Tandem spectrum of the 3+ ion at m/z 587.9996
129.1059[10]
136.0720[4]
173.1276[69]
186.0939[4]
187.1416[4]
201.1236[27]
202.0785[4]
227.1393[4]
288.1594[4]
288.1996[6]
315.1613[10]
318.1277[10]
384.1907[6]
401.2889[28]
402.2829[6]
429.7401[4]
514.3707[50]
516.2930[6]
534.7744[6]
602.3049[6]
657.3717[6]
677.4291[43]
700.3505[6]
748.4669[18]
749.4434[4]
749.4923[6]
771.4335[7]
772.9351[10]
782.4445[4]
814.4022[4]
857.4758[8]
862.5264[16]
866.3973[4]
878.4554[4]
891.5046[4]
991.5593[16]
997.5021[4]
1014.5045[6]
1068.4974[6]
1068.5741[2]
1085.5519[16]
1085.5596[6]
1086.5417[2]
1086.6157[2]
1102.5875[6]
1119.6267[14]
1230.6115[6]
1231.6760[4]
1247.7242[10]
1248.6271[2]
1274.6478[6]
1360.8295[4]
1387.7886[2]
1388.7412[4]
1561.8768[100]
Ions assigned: 288.1996 [y2], 401.2889 [y3], 514.3707 [y4], 677.4291 [y5], 748.4669 [y6], 862.5264 [y7], 991.5593 [y8], 1119.6267 [y9], 1247.7242 [y10], 1561.8768 [y13], 201.1236 [b2], 288.1594 [b3], 771.4335 [b7], 1014.5045 [b9], 1085.5596 [b10], 1248.6271 [b11], 1102.5875 [y9-NH3], 772.9351 [y13-NH3 2+], 384.1907 [b4-H2O], 997.5021 [b9-NH3], 534.7744 [b10-NH3 2+], 1230.6115 [b11-H2O], 173.1276 [a2]
Candidates, best first:
  SLSNLKQENAYILIR | 99%
Calculated monoisotopic mass: 1760.9785 Da
Mass error: -0.9 ppm
Matched intensity: 73%
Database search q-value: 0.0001

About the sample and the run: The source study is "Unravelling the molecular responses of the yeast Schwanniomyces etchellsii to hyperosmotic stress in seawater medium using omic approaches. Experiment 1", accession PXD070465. Proteins were subjected to digestion with trypsin. MS instrument: TripleTOF 6600+.